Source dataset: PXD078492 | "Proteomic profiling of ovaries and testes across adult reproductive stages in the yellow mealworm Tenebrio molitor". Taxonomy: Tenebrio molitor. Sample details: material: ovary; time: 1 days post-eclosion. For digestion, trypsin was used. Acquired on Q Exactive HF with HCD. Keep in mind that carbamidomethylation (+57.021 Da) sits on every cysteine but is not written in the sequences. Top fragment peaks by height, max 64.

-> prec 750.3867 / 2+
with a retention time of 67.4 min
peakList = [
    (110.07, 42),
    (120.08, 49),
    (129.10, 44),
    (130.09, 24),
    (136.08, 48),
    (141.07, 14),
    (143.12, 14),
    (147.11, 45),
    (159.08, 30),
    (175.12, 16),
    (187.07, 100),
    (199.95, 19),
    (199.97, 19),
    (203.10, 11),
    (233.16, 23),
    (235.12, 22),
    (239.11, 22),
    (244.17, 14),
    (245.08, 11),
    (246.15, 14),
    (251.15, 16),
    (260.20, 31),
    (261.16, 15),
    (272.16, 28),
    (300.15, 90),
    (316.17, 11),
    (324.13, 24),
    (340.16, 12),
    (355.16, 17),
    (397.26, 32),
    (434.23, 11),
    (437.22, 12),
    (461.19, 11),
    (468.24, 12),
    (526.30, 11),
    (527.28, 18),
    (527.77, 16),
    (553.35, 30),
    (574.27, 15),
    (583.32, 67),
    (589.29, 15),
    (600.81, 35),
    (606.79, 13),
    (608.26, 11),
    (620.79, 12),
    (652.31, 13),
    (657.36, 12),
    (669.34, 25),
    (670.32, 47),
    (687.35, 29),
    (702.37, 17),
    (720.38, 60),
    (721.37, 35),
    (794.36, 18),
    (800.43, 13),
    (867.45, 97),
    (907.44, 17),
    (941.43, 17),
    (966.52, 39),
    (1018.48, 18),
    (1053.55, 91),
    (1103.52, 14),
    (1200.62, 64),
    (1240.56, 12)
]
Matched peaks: 187.07: b2, 867.45: y7, 1053.55: y9, 300.15: b3, 583.32: y5, 1200.62: y10, 720.38: y6, 120.08: F immonium, 147.11: y1, 129.10: y1-H2O, 110.07: H immonium, 966.52: y8, 600.81: y10++, 397.26: y3, 260.20: y2, 159.08: a2, 272.16: a3, 130.09: y1-NH3, 324.13: int(HGE), 233.16: int(IF-CO), 527.28: y9++, 702.37: y6-H2O, 251.15: int(HL), 261.16: int(IF), 1103.52: b10, 657.36: y11++, 1240.56: b11, 620.79: b11++, 437.22: int(GEHL), 434.23: y7++, 461.19: int(HGEH), 526.30: y4
Best match: GEIFSVFHGEHLK (very strong, 99%)
Modifications: none | Elemental formula: C70H102N18O19 | Precursor mass error: +1.3 ppm | Bonds covered: 11 of 12 | Observed mass: 1498.759 Da | Residues whose order the peaks leave open: G1-E2